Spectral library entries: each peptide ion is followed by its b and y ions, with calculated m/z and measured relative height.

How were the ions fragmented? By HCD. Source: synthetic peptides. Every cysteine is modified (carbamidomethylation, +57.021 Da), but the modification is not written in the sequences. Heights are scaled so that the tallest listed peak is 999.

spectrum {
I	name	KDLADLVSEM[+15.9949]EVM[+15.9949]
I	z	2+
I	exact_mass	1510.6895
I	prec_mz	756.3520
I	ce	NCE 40
MZ = 166.053, RelativeIntensity = 999, ion = y1
MZ = 244.129, RelativeIntensity = 201, ion = b2
MZ = 265.122, RelativeIntensity = 305, ion = y2
MZ = 357.213, RelativeIntensity = 122, ion = b3
MZ = 394.164, RelativeIntensity = 20, ion = y3
MZ = 428.250, RelativeIntensity = 100, ion = b4
MZ = 541.200, RelativeIntensity = 18, ion = y4
MZ = 543.277, RelativeIntensity = 237, ion = b5
MZ = 656.361, RelativeIntensity = 210, ion = b6
MZ = 755.430, RelativeIntensity = 193, ion = b7
MZ = 842.462, RelativeIntensity = 33, ion = b8
MZ = 971.504, RelativeIntensity = 79, ion = b9
MZ = 1247.582, RelativeIntensity = 14, ion = b11
}

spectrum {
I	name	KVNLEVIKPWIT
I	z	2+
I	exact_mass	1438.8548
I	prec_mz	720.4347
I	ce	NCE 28
MZ = 120.066, RelativeIntensity = 57, ion = y1
MZ = 228.171, RelativeIntensity = 234, ion = b2
MZ = 233.150, RelativeIntensity = 143, ion = y2
MZ = 342.208, RelativeIntensity = 214, ion = b6²⁺
MZ = 342.214, RelativeIntensity = 214, ion = b3
MZ = 419.229, RelativeIntensity = 50, ion = y3
MZ = 455.298, RelativeIntensity = 275, ion = b4
MZ = 511.324, RelativeIntensity = 83, ion = b9²⁺
MZ = 516.282, RelativeIntensity = 828, ion = y4
MZ = 584.340, RelativeIntensity = 355, ion = b5
MZ = 604.364, RelativeIntensity = 459, ion = b10²⁺
MZ = 644.377, RelativeIntensity = 457, ion = y5
MZ = 660.906, RelativeIntensity = 999, ion = b11²⁺
MZ = 683.409, RelativeIntensity = 484, ion = b6
MZ = 757.461, RelativeIntensity = 229, ion = y6
MZ = 796.493, RelativeIntensity = 809, ion = b7
MZ = 856.529, RelativeIntensity = 196, ion = y7
MZ = 924.588, RelativeIntensity = 401, ion = b8
MZ = 985.572, RelativeIntensity = 231, ion = y8
MZ = 1021.640, RelativeIntensity = 27, ion = b9
MZ = 1098.656, RelativeIntensity = 98, ion = y9
MZ = 1207.720, RelativeIntensity = 68, ion = b10
MZ = 1212.699, RelativeIntensity = 231, ion = y10
MZ = 1311.767, RelativeIntensity = 44, ion = y11
}

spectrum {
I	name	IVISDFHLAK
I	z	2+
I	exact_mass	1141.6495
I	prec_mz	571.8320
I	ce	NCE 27
MZ = 147.113, RelativeIntensity = 30, ion = y1
MZ = 213.160, RelativeIntensity = 631, ion = b2
MZ = 218.150, RelativeIntensity = 38, ion = y2
MZ = 326.244, RelativeIntensity = 33, ion = b3
MZ = 331.234, RelativeIntensity = 23, ion = y3
MZ = 409.214, RelativeIntensity = 19, ion = y7²⁺
MZ = 413.276, RelativeIntensity = 11, ion = b4
MZ = 465.756, RelativeIntensity = 303, ion = y8²⁺
MZ = 468.293, RelativeIntensity = 36, ion = y4
MZ = 515.290, RelativeIntensity = 94, ion = y9²⁺
MZ = 615.361, RelativeIntensity = 85, ion = y5
MZ = 730.388, RelativeIntensity = 80, ion = y6
MZ = 812.430, RelativeIntensity = 18, ion = b7
MZ = 817.420, RelativeIntensity = 471, ion = y7
MZ = 925.514, RelativeIntensity = 16, ion = b8
MZ = 930.504, RelativeIntensity = 999, ion = y8
MZ = 996.551, RelativeIntensity = 20, ion = b9
MZ = 1029.573, RelativeIntensity = 91, ion = y9
}

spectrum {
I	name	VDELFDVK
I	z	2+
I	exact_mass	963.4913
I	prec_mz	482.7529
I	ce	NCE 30
MZ = 147.113, RelativeIntensity = 331, ion = y1
MZ = 215.103, RelativeIntensity = 544, ion = b2
MZ = 246.181, RelativeIntensity = 459, ion = y2
MZ = 344.145, RelativeIntensity = 183, ion = b3
MZ = 361.208, RelativeIntensity = 215, ion = y3
MZ = 508.277, RelativeIntensity = 334, ion = y4
MZ = 621.361, RelativeIntensity = 278, ion = y5
MZ = 750.403, RelativeIntensity = 680, ion = y6
MZ = 865.430, RelativeIntensity = 999, ion = y7
}

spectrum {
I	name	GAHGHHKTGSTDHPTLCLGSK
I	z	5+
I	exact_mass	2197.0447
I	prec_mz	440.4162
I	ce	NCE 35
MZ = 129.066, RelativeIntensity = 170, ion = b2
MZ = 147.113, RelativeIntensity = 478, ion = y1
MZ = 234.145, RelativeIntensity = 293, ion = y2
MZ = 266.125, RelativeIntensity = 285, ion = b3
MZ = 291.166, RelativeIntensity = 999, ion = y3
MZ = 363.183, RelativeIntensity = 252, ion = b7²⁺
MZ = 404.250, RelativeIntensity = 381, ion = y4
MZ = 413.707, RelativeIntensity = 140, ion = b8²⁺
MZ = 441.869, RelativeIntensity = 119, ion = b13³⁺
MZ = 460.205, RelativeIntensity = 146, ion = b5
MZ = 507.903, RelativeIntensity = 259, ion = b15³⁺
MZ = 564.279, RelativeIntensity = 220, ion = y10²⁺
MZ = 564.281, RelativeIntensity = 220, ion = y5
MZ = 593.771, RelativeIntensity = 216, ion = b12²⁺
MZ = 597.264, RelativeIntensity = 118, ion = b6
MZ = 662.300, RelativeIntensity = 577, ion = b13²⁺
}

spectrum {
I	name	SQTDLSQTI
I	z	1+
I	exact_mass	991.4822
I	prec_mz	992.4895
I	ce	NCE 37
MZ = 132.102, RelativeIntensity = 64, ion = y1
MZ = 216.098, RelativeIntensity = 999, ion = b2
MZ = 233.150, RelativeIntensity = 72, ion = y2
MZ = 317.146, RelativeIntensity = 215, ion = b3
MZ = 432.173, RelativeIntensity = 244, ion = b4
MZ = 545.257, RelativeIntensity = 73, ion = b5
}

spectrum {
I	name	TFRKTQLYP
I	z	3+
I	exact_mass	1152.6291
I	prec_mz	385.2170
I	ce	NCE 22
MZ = 116.071, RelativeIntensity = 999, ion = y1
MZ = 249.123, RelativeIntensity = 44, ion = b2
MZ = 279.134, RelativeIntensity = 44, ion = y2
MZ = 381.716, RelativeIntensity = 41, ion = b6²⁺
MZ = 405.224, RelativeIntensity = 14, ion = b3
MZ = 438.259, RelativeIntensity = 373, ion = b7²⁺
MZ = 519.790, RelativeIntensity = 501, ion = b8²⁺
MZ = 533.319, RelativeIntensity = 11, ion = b4
MZ = 634.367, RelativeIntensity = 36, ion = b5
MZ = 762.426, RelativeIntensity = 41, ion = b6
MZ = 875.510, RelativeIntensity = 14, ion = b7
}

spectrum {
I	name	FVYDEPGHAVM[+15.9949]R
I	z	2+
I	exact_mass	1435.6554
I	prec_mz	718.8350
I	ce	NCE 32
MZ = 175.119, RelativeIntensity = 301, ion = y1
MZ = 247.144, RelativeIntensity = 614, ion = b2
MZ = 322.154, RelativeIntensity = 96, ion = y2
MZ = 392.200, RelativeIntensity = 417, ion = y7²⁺
MZ = 410.207, RelativeIntensity = 100, ion = b3
MZ = 421.223, RelativeIntensity = 79, ion = y3
MZ = 492.260, RelativeIntensity = 185, ion = y4
MZ = 514.235, RelativeIntensity = 82, ion = y9²⁺
MZ = 525.234, RelativeIntensity = 139, ion = b4
MZ = 595.767, RelativeIntensity = 252, ion = y10²⁺
MZ = 645.301, RelativeIntensity = 242, ion = y11²⁺
MZ = 783.393, RelativeIntensity = 999, ion = y7
MZ = 912.436, RelativeIntensity = 256, ion = y8
MZ = 1027.463, RelativeIntensity = 227, ion = y9
MZ = 1190.526, RelativeIntensity = 330, ion = y10
}

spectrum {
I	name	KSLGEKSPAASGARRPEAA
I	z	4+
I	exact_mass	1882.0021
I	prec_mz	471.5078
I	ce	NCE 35
MZ = 161.092, RelativeIntensity = 6, ion = y2
MZ = 216.134, RelativeIntensity = 13, ion = b2
MZ = 258.145, RelativeIntensity = 18, ion = b5²⁺
MZ = 322.192, RelativeIntensity = 4, ion = b6²⁺
MZ = 329.218, RelativeIntensity = 9, ion = b3
MZ = 365.708, RelativeIntensity = 51, ion = b7²⁺
MZ = 385.207, RelativeIntensity = 475, ion = y12³⁺
MZ = 387.187, RelativeIntensity = 31, ion = y4
MZ = 414.218, RelativeIntensity = 49, ion = y13³⁺
MZ = 414.228, RelativeIntensity = 49, ion = y8²⁺
MZ = 456.916, RelativeIntensity = 18, ion = y14³⁺
MZ = 457.744, RelativeIntensity = 30, ion = y9²⁺
MZ = 485.272, RelativeIntensity = 3, ion = b10²⁺
MZ = 493.262, RelativeIntensity = 156, ion = y10²⁺
MZ = 499.930, RelativeIntensity = 4, ion = y15³⁺
MZ = 515.282, RelativeIntensity = 76, ion = b5
MZ = 518.938, RelativeIntensity = 68, ion = y16³⁺
MZ = 528.781, RelativeIntensity = 320, ion = y11²⁺
MZ = 528.788, RelativeIntensity = 320, ion = b11²⁺
MZ = 543.289, RelativeIntensity = 7, ion = y5
MZ = 556.632, RelativeIntensity = 78, ion = y17³⁺
MZ = 557.299, RelativeIntensity = 27, ion = b12²⁺
MZ = 577.307, RelativeIntensity = 999, ion = y12²⁺
MZ = 585.643, RelativeIntensity = 262, ion = y18³⁺
MZ = 620.823, RelativeIntensity = 291, ion = y13²⁺
MZ = 643.377, RelativeIntensity = 65, ion = b6
MZ = 684.871, RelativeIntensity = 47, ion = y14²⁺
MZ = 730.409, RelativeIntensity = 15, ion = b7
MZ = 749.392, RelativeIntensity = 10, ion = y15²⁺
MZ = 777.903, RelativeIntensity = 61, ion = y16²⁺
}

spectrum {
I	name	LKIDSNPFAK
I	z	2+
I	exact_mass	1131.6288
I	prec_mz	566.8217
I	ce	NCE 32
MZ = 147.113, RelativeIntensity = 71, ion = y1
MZ = 218.150, RelativeIntensity = 78, ion = y2
MZ = 242.186, RelativeIntensity = 304, ion = b2
MZ = 336.190, RelativeIntensity = 4, ion = b6²⁺
MZ = 355.270, RelativeIntensity = 111, ion = b3
MZ = 365.218, RelativeIntensity = 18, ion = y3
MZ = 384.716, RelativeIntensity = 9, ion = b7²⁺
MZ = 462.271, RelativeIntensity = 273, ion = y4
MZ = 470.297, RelativeIntensity = 25, ion = b4
MZ = 510.280, RelativeIntensity = 406, ion = y9²⁺
MZ = 557.329, RelativeIntensity = 4, ion = b5
MZ = 576.314, RelativeIntensity = 36, ion = y5
MZ = 663.346, RelativeIntensity = 203, ion = y6
MZ = 671.372, RelativeIntensity = 50, ion = b6
MZ = 768.425, RelativeIntensity = 6, ion = b7
MZ = 778.373, RelativeIntensity = 424, ion = y7
MZ = 891.457, RelativeIntensity = 999, ion = y8
MZ = 915.493, RelativeIntensity = 18, ion = b8
MZ = 986.531, RelativeIntensity = 15, ion = b9
}

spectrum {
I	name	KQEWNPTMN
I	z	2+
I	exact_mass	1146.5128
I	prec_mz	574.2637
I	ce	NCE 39
MZ = 133.061, RelativeIntensity = 999, ion = y1
MZ = 257.161, RelativeIntensity = 71, ion = b2
MZ = 264.101, RelativeIntensity = 239, ion = y2
MZ = 343.666, RelativeIntensity = 24, ion = b5²⁺
MZ = 365.149, RelativeIntensity = 21, ion = y3
MZ = 386.203, RelativeIntensity = 107, ion = b3
MZ = 462.202, RelativeIntensity = 96, ion = y4
MZ = 572.283, RelativeIntensity = 98, ion = b4
MZ = 686.326, RelativeIntensity = 316, ion = b5
MZ = 884.426, RelativeIntensity = 52, ion = b7
MZ = 1015.467, RelativeIntensity = 18, ion = b8
}

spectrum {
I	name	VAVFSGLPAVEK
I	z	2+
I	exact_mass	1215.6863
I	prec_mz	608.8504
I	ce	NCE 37
MZ = 147.113, RelativeIntensity = 302, ion = y1
MZ = 171.113, RelativeIntensity = 999, ion = b2
MZ = 270.181, RelativeIntensity = 192, ion = b3
MZ = 276.155, RelativeIntensity = 135, ion = y2
MZ = 375.224, RelativeIntensity = 118, ion = y3
MZ = 446.261, RelativeIntensity = 47, ion = y4
MZ = 543.314, RelativeIntensity = 919, ion = y5
MZ = 713.419, RelativeIntensity = 159, ion = y7
MZ = 800.451, RelativeIntensity = 408, ion = y8
MZ = 947.520, RelativeIntensity = 238, ion = y9
MZ = 1046.588, RelativeIntensity = 68, ion = y10
}

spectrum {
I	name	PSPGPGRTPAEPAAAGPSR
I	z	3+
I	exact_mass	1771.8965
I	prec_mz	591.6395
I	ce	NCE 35
MZ = 175.119, RelativeIntensity = 99, ion = y1
MZ = 185.092, RelativeIntensity = 236, ion = b2
MZ = 359.204, RelativeIntensity = 48, ion = y3
MZ = 363.698, RelativeIntensity = 290, ion = y8²⁺
MZ = 416.225, RelativeIntensity = 138, ion = y4
MZ = 424.225, RelativeIntensity = 45, ion = b9²⁺
MZ = 487.262, RelativeIntensity = 171, ion = y5
MZ = 558.299, RelativeIntensity = 231, ion = y6
MZ = 629.337, RelativeIntensity = 138, ion = y7
MZ = 717.876, RelativeIntensity = 225, ion = y15²⁺
MZ = 726.389, RelativeIntensity = 357, ion = y8
MZ = 746.387, RelativeIntensity = 417, ion = y16²⁺
MZ = 794.913, RelativeIntensity = 999, ion = y17²⁺
MZ = 838.429, RelativeIntensity = 244, ion = y18²⁺
}